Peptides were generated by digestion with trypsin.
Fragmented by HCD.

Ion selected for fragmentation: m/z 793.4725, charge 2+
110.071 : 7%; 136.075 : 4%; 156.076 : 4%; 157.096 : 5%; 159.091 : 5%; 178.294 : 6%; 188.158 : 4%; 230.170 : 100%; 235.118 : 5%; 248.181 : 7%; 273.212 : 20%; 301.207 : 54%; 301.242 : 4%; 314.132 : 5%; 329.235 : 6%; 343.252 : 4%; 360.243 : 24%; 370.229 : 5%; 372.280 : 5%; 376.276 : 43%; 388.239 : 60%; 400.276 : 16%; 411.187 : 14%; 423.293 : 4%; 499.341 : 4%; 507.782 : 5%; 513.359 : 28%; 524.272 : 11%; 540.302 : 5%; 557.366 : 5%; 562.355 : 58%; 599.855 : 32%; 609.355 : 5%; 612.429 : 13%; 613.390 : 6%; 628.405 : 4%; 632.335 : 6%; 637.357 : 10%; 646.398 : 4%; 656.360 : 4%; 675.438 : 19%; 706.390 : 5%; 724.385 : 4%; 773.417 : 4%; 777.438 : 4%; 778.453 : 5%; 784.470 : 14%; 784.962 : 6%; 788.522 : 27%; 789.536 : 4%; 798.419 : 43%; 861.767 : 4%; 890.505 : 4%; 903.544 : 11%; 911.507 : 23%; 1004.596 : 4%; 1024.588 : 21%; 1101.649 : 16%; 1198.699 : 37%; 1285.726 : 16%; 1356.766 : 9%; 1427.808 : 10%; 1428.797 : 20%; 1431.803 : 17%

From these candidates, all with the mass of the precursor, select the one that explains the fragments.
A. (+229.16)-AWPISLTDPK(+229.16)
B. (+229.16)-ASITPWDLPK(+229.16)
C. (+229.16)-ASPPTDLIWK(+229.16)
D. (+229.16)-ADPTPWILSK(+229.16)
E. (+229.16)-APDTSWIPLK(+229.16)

C, sequence (+229.16)-ASPPTDLIWK(+229.16).

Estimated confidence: 0.99
Peak identities: Imm-W = 159.09, cleaved tag = 230.17, a1 = 273.21, b1 = 301.21, internal PTD = 314.13, a2 = 360.24, b2-H2O = 370.23, y1 = 376.28, b2 = 388.24, internal PPTD = 411.19, internal PPTDL = 524.27, internal PTDLI = 540.30, y2 = 562.36, y8++ = 599.86, internal PPTDLI = 637.36, y3 = 675.44, parent-H2O++ = 784.47, parent-NH3++ = 784.96, y4 = 788.52, b6 = 798.42, y5 = 903.54, b7 = 911.51, y6 = 1004.60, b8 = 1024.59, y7 = 1101.65, y8 = 1198.70, y9 = 1285.73